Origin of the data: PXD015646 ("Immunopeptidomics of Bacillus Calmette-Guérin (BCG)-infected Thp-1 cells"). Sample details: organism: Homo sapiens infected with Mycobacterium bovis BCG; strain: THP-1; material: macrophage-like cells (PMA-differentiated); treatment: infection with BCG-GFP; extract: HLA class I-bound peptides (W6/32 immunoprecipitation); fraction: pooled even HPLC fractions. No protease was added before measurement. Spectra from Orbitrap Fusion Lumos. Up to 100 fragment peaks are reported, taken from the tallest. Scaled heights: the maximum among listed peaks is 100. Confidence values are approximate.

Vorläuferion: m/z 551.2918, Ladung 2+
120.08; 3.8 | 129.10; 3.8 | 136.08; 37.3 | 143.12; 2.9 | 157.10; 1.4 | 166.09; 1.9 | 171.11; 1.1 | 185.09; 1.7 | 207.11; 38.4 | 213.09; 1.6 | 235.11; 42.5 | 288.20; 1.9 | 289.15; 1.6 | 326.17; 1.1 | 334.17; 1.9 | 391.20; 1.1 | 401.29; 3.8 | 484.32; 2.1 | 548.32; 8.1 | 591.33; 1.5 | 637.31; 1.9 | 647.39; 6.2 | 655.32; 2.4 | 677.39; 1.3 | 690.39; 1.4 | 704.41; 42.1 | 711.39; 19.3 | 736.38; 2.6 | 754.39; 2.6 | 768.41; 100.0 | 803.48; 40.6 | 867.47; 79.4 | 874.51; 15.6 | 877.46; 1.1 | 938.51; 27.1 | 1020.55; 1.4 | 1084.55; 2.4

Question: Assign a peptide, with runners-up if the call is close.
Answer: YAVGYM(+15.99)LRL
ID confidence: high, 99%

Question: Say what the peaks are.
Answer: int VG-CO at 129.10 | immonium Y at 136.08 | int AV-CO at 143.12 | int VG at 157.10 | int AV at 171.11 | a2 at 207.11 | b2 at 235.11 | y2 at 288.20 | b3 at 334.17 | b4 at 391.20 | y3 at 401.29 | y4-CH4SO at 484.32 | y4 at 548.32 | y5-CH4SO at 647.39 | y6-CH4SO at 704.41 | y5 at 711.39 | y6 at 768.41 | y7-CH4SO at 803.48 | y7 at 867.47 | y8-CH4SO at 874.51 | y8 at 938.51

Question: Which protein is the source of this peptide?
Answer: Chitinase-3-like protein 1 (CHI3L1, P36222, Homo sapiens), residues 239 to 247.

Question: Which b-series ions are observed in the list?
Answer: b2, b3 and b4.